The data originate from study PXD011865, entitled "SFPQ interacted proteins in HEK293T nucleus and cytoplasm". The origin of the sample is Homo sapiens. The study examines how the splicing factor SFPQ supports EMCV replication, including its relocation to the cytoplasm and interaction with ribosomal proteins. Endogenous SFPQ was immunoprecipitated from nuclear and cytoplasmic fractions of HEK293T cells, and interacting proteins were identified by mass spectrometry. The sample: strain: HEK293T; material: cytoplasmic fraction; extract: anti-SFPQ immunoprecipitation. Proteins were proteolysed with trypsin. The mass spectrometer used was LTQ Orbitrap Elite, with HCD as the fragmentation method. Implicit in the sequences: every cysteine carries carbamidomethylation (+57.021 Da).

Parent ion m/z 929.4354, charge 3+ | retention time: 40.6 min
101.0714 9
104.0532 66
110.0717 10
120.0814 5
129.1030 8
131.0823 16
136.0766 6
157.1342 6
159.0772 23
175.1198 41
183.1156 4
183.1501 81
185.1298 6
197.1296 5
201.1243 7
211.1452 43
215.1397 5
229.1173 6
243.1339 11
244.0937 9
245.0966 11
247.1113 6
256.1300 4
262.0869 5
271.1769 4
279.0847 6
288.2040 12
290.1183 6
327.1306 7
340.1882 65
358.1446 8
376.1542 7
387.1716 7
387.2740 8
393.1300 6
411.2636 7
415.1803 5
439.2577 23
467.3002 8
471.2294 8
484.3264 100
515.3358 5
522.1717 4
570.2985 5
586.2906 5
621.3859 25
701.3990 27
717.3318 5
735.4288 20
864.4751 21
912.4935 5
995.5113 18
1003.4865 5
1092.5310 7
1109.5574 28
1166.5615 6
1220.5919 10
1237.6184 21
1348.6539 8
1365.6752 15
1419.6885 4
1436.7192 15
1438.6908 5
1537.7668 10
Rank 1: SAMPIEVM[Oxidation]MNETAQQNMENHPVIR [0.55]; or SAMPIEVMM[Oxidation]NETAQQNMENHPVIR [0.40]
Organism: Homo sapiens; Neutral mass: 2785.284 Da
Peak identities for the first candidate: 101.0714 -> imm Q; 104.0532 -> imm M; 110.0717 -> imm H; 131.0823 -> a(2); 159.0772 -> b(2); 175.1198 -> y(1); 183.1501 -> internal PI-CO; 197.1296 -> internal PV; 201.1243 -> internal EV-CO; 211.1452 -> internal PI; 215.1397 -> internal IE-CO; 229.1173 -> internal EV; 243.1339 -> internal IE; 244.0937 -> internal NE; 247.1113 -> internal VM[Oxidation]; 271.1769 -> y(2)-NH3; 279.0847 -> internal M[Oxidation]M; 288.2040 -> y(2); 290.1183 -> b(3); 340.1882 -> internal PIE; 358.1446 -> internal EVM[Oxidation]-H2O; 376.1542 -> internal EVM[Oxidation]; 387.1716 -> b(4); 387.2740 -> y(3); 393.1300 -> internal M[Oxidation]MN; 439.2577 -> internal PIEV; 467.3002 -> y(4)-NH3; 471.2294 -> internal MPIE; 484.3264 -> y(4); 522.1717 -> internal M[Oxidation]MNE; 586.2906 -> internal PIEVM[Oxidation]; 621.3859 -> y(5); 717.3318 -> internal PIEVM[Oxidation]M; 735.4288 -> y(6); 864.4751 -> y(7); 995.5113 -> y(8); 1092.5310 -> y(9)-NH3; 1109.5574 -> y(9); 1220.5919 -> y(10)-NH3; 1237.6184 -> y(10); 1348.6539 -> y(11)-NH3; 1365.6752 -> y(11); 1419.6885 -> y(12)-NH3; 1436.7192 -> y(12); 1537.7668 -> y(13)